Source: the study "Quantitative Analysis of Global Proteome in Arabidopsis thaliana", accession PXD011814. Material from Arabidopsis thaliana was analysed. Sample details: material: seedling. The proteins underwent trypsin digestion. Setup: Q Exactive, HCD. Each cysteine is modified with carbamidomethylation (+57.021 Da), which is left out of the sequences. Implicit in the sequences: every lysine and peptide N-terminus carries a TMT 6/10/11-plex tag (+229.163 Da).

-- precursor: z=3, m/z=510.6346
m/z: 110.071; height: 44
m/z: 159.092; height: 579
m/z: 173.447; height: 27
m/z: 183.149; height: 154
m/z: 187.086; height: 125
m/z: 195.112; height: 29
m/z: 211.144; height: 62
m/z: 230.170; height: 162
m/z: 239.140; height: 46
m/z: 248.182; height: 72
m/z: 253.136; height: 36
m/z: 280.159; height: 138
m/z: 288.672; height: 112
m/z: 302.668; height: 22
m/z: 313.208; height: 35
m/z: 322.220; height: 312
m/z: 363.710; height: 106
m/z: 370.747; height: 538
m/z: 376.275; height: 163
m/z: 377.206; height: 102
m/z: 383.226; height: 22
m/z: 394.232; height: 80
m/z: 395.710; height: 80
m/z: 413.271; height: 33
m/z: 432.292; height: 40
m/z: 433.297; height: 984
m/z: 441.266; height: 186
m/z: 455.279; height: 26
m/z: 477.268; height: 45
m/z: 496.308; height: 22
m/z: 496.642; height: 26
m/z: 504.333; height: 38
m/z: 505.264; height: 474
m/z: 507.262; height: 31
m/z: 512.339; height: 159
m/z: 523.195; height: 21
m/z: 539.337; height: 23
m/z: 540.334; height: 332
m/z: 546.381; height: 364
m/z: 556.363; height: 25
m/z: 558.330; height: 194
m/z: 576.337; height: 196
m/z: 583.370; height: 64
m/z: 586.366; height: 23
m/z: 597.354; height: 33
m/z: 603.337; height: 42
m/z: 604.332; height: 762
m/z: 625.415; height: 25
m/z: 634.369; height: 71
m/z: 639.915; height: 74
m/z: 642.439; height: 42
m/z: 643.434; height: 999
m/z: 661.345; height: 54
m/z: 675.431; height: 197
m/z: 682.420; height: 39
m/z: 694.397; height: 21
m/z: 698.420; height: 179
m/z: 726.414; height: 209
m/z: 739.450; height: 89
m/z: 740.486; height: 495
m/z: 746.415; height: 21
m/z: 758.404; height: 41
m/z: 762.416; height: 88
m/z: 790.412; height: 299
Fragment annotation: W immonium 159.092, internal PI-CO 183.149, internal PP 195.112, internal PI 211.144, whole tag 230.170, y4²⁺ 322.220, y5²⁺ 370.747, y1 376.275, b1 377.206, y2 433.297, b2-CH4SO 441.266, a2 477.268, b2 505.264, b3-CH4SO 540.334, y3 546.381, a3 576.337, b3 604.332, y4 643.434, b4-CH4SO 726.414, y5 740.486, a4 762.416, b4 790.412
Candidates, best first:
1) M[Oxidation]QVWPPIGK	0.99
Elemental formula: C66[13C]8H118N14[15N]2O16S
Calculated monoisotopic mass: 1528.8842 Da
Backbone bonds with an ion: 8 of 8
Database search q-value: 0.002
Neutral mass: 1528.882 Da
Termini: one end was not made by the enzyme